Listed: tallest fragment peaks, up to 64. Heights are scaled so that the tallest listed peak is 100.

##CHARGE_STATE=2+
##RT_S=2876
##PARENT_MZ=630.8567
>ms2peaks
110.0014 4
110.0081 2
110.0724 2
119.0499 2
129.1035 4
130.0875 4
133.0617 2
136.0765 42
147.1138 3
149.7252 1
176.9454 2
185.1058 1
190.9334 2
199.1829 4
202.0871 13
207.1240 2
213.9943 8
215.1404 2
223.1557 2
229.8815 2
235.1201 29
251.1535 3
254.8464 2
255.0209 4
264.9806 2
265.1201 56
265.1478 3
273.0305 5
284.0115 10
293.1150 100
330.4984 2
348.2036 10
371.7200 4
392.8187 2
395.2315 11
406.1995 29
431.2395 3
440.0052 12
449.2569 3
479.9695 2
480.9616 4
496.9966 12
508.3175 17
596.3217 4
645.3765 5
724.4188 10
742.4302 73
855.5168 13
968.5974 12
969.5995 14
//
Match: YELLPHITFK
Estimated confidence: 0.99
Modifications: none | Calculated monoisotopic mass: 1259.6914 Da | Explained intensity: 81% | Bonds covered: 7 of 9 | Taxon: Homo sapiens | Neutral mass: 1259.699 Da | Order not fixed by the main ion series: Y1-E2, T8-F9
Annotated peaks:
110.0724: immonium H
129.1035: y(1)-18
130.0875: y(1)-17
136.0765: immonium Y
147.1138: y(1)
207.1240: internal PH-28
215.1404: internal IT
223.1557: internal HI-28
235.1201: internal PH
251.1535: internal HI
265.1201: a(2)
293.1150: b(2)
348.2036: internal LPH
371.7200: y(6)^2
395.2315: y(3)
406.1995: b(3)
449.2569: internal PHIT
508.3175: y(4)
596.3217: internal PHITF
645.3765: y(5)
724.4188: y(6)-18
742.4302: y(6)
855.5168: y(7)
968.5974: y(8)
969.5995: y(8)+i

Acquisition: The biological source of the sample is Homo sapiens. Dissociation method: HCD.